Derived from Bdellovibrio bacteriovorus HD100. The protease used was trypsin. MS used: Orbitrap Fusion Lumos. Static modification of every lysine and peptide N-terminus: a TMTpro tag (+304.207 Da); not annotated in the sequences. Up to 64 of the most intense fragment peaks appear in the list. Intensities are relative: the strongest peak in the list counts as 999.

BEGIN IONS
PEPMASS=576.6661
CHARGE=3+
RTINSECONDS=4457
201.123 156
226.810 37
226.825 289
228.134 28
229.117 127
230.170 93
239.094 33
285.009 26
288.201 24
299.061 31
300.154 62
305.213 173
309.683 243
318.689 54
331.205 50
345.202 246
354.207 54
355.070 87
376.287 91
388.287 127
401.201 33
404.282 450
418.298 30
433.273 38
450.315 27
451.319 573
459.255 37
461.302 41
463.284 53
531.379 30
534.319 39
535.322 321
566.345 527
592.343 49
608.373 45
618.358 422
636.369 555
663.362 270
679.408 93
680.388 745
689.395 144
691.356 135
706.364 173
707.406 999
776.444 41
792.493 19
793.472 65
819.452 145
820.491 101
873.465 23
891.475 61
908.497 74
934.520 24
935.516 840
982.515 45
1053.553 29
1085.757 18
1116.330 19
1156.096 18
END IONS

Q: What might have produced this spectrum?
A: {"VMTALDINDK": "confident, 99%"}

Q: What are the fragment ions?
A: 201.123 = LD-CO internal, 228.134 = IN internal, 229.117 = LD internal, 300.154 = ALD internal, 305.213 = tag ion, 376.287 = a1, 401.201 = TALD internal, 404.282 = b1, 451.319 = y1, 535.322 = b2, 566.345 = y2, 608.373 = a3, 618.358 = b3-H2O, 636.369 = b3, 663.362 = y3-NH3, 679.408 = a4, 680.388 = y3, 689.395 = b4-H2O, 707.406 = b4, 776.444 = y4-NH3, 792.493 = a5, 793.472 = y4, 820.491 = b5, 891.475 = y5-NH3, 908.497 = y5, 935.516 = b6

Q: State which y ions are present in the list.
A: y1, y2, y3, y4 and y5.

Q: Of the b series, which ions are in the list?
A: b1, b2, b3, b4, b5 and b6.

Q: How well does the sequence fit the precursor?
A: Referenced to the computed m/z of 576.6668, the error is -1.1 ppm.

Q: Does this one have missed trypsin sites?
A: No, none.